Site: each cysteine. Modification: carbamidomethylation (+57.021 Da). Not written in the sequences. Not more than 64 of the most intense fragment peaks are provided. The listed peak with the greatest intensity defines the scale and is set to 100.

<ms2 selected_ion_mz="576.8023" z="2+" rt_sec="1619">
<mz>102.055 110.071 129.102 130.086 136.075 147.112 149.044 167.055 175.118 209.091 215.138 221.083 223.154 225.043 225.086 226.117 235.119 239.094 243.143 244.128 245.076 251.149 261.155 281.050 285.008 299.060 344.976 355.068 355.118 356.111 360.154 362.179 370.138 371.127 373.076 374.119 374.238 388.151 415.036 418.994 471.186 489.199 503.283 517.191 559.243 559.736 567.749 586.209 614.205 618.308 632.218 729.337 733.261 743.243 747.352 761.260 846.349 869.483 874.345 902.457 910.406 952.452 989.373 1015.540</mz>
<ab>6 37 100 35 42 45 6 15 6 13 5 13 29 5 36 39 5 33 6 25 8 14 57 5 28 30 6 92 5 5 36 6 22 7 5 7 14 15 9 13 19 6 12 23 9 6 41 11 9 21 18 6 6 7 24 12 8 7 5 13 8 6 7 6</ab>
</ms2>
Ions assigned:
- 147.11: y1 +K
- 374.24: y3 +NL
- 902.46: y8
- 1015.54: y9 +I
- 251.15: b2 +HI
- 129.10: y1-H2O
- 130.09: y1-NH3
- 362.18: b3-H2O
- 223.15: a2
- 102.06: imm E
- 110.07: imm H
Leading candidate: HIEINGDNLK
Posterior probability: 0.40
Other possibilities: HLEINGDNLK - 0.40
These differ only by I and L, which have the same mass.
Precursor neutral mass: 1151.590 Da

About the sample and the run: The proteins underwent trypsin digestion. Data acquired on Q Exactive HF-X.